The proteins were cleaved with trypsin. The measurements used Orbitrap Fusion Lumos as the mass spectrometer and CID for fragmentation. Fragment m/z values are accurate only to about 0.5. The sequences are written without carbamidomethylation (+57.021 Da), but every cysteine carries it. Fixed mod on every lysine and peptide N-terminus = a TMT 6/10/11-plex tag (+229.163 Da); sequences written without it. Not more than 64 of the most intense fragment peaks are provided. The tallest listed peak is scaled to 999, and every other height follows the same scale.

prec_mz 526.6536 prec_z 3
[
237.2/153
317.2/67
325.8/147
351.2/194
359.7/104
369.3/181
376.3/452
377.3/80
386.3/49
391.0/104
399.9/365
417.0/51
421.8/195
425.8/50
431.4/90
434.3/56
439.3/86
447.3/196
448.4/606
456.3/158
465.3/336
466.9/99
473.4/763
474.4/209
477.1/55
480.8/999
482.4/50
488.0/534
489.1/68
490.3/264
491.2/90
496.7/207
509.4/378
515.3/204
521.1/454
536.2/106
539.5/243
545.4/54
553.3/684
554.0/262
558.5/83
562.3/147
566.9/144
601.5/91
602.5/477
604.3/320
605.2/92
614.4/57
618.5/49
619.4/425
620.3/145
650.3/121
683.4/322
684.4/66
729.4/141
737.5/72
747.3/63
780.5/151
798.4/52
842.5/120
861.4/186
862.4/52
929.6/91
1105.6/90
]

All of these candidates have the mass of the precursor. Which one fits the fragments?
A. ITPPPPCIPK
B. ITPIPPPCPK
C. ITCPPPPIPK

C, i.e. ITCPPPPIPK. Matched fragment ions of the b and y series: 6 for A, 6 for B and 12 for C.

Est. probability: 99%
Ions assigned: 237.2 (y2^2), 376.3 (y1), 377.3 (y1+i), 391.0 (y5^2 or b5-18^2), 399.9 (b5^2), 439.3 (y6^2 or b6-18^2), 448.4 (b6^2), 456.3 (y2-17), 473.4 (y2), 474.4 (y2+i), 488.0 (y7^2), 496.7 (b7^2), 553.3 (b8^2), 604.3 (b3), 605.2 (b3+i), 618.5 (y9^2), 683.4 (y4), 684.4 (y4+i), 780.5 (y5), 798.4 (b5), 1105.6 (b8)